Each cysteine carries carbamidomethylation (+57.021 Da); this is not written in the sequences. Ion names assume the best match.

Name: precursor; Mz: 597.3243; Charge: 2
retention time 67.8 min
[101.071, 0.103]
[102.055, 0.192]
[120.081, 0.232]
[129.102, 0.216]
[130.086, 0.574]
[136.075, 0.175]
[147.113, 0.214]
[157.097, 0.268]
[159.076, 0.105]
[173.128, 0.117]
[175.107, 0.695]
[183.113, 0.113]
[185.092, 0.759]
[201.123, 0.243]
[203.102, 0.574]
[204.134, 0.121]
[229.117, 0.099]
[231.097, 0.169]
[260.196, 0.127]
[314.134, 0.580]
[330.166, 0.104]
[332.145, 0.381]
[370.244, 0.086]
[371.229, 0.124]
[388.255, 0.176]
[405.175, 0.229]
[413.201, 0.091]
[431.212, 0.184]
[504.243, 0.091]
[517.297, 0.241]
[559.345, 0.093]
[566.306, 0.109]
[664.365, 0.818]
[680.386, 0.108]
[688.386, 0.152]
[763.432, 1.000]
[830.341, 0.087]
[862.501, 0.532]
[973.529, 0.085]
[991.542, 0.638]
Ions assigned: {"y1 +K": 147.113, "y2 +L": 260.196, "y3 +Q": 388.255, "y4 +E": 517.297, "y5 +F": 664.365, "y6 +V": 763.432, "y7 +V": 862.501, "y8 +E": 991.542, "b2 +TT": 203.102, "b3 +E": 332.145, "b4 +V": 431.212, "y1-H2O": 129.102, "y1-NH3": 130.086, "y3-H2O": 370.244, "y3-NH3": 371.229, "y8-H2O": 973.529, "b2-H2O": 185.092, "b3-H2O": 314.134, "b4-H2O": 413.201, "a2": 175.107, "EV-CO internal": 201.123, "EV internal": 229.117, "TE internal": 231.097, "TEV internal": 330.166, "FEQ internal": 405.175, "VFEQ internal": 504.243, "immonium Q": 101.071, "immonium E": 102.055, "immonium F": 120.081}
First choice: TTEVVFEQLK, 0.99
Monoisotopic mass: 1192.6340 Da; Order taken from the database: none

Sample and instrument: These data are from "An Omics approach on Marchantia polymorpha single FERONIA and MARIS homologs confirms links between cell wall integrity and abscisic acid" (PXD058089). Source species: Marchantia polymorpha. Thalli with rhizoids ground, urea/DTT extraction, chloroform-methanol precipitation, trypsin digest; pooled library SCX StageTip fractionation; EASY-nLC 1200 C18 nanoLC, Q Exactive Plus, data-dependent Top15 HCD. Sample conditions: run type: fraction series; material: thallus with rhizoids; pooled conditions: Tak-1, Tak-2, Mpfer-1, Mpmri-1; extract: strong cation exchange fractionation; fraction: SCX fraction 7. Peptides were generated by digestion with trypsin. Instrument: Q Exactive Plus, HCD.